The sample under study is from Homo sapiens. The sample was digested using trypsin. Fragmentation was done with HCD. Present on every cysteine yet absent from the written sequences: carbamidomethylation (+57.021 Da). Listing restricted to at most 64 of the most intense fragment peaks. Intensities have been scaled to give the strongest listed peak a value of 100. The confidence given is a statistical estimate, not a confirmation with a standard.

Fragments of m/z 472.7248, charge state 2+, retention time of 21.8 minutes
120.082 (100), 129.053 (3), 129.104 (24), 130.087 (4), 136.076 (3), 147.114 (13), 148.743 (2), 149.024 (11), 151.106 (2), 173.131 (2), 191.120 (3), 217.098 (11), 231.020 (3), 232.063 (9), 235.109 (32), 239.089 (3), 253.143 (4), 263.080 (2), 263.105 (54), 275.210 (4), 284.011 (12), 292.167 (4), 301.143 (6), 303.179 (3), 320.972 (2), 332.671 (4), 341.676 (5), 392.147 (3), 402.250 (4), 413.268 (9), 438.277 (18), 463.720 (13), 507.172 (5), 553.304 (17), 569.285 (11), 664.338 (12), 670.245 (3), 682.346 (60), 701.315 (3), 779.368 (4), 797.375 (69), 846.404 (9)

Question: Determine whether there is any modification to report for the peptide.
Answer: No reportable modification.

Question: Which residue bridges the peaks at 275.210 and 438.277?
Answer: They sit 163.067 apart, and that matches tyrosine (Y) (residue mass 163.063).

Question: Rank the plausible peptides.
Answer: FDEDYKK - almost certain, 99%

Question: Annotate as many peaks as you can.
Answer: 147.114 -> y1 | 275.210 -> y2 | 438.277 -> y3 | 553.304 -> y4 | 682.346 -> y5 | 341.676 -> y5++ | 797.375 -> y6 | 263.105 -> b2 | 392.147 -> b3 | 507.172 -> b4 | 670.245 -> b5 | 129.104 -> y1-H2O | 130.087 -> y1-NH3 | 664.338 -> y5-H2O | 332.671 -> y5-H2O++ | 779.368 -> y6-H2O | 235.109 -> a2 | 463.720 -> prec-H2O++ | 292.167 -> internal-YK | 120.082 -> F immonium | 136.076 -> Y immonium

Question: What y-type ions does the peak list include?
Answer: y1, y2, y3, y4, y5 and y6.

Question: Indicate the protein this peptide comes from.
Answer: Sulfotransferase 1C4 (SULT1C4, O75897), residues 283 to 289.

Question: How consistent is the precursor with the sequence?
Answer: Using the theoretical m/z of 472.7216, one obtains an error of +6.7 ppm.